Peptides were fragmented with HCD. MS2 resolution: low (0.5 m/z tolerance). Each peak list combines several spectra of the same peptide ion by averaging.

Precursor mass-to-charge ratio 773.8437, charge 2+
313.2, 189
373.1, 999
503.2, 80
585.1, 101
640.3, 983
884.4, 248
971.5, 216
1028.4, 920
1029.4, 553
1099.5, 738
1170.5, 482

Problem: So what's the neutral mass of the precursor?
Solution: 1545.673 Da, calculated as (m/z − 1.00728) × 2.

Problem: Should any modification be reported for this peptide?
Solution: Yes, namely oxidation on M3.

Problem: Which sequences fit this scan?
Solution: NDM(+15.99)AAGSDEPGLPTR
Posterior probability: 99%
Alternative assignments: n/a

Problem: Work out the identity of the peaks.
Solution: [(373.1, "y3"), (640.3, "y6"), (884.4, "y8"), (971.5, "y9"), (1028.4, "y10"), (1029.4, "y10 13C"), (1099.5, "y11"), (1170.5, "y12")]

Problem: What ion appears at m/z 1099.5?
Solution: m/z 1099.5 is identified as y11, representing the last 11 residues (AGSDEPGLPTR), charge 1+.

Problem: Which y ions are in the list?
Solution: y3, y6, y8, y9, y10, y11 and y12.